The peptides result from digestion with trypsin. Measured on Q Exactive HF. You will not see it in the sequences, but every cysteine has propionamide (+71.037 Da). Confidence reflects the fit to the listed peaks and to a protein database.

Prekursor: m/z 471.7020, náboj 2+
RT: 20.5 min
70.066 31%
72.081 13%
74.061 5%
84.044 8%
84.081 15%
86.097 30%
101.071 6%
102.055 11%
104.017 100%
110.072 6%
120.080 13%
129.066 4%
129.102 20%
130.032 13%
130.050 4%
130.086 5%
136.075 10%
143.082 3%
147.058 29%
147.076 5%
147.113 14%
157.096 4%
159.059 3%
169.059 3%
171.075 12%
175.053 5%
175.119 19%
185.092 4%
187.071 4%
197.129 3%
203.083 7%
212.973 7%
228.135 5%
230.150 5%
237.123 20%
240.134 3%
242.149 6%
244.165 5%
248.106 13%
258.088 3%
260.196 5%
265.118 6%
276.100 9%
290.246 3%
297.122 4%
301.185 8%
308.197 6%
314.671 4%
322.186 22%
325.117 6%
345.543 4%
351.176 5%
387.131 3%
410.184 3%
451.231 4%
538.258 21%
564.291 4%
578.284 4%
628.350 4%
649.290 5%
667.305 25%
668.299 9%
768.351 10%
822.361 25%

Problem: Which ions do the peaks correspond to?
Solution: y1 +R = 175.119, y2 +F = 322.186, y3 +E = 451.231, y4 +S = 538.258, y5 +E = 667.305, y6 +T = 768.351, b2 +CT = 276.100, y5-H2O = 649.290, b2-H2O = 258.088, b3-H2O = 387.131, a1 = 147.058, a2 = 248.106, T immonium = 74.061, E-H2O immonium = 84.044, E immonium = 102.055, F immonium = 120.080

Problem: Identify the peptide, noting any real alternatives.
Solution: {"CTESEFR": 0.99}

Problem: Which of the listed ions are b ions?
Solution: b2.

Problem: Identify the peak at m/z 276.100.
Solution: The annotation at m/z 276.100 is b2, which stands for the first 2 residues (CT), charge 1+.

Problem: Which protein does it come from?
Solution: Low-density lipoprotein receptor-related protein 2 (LRP2, F1N6H1), residues 3756 to 3762.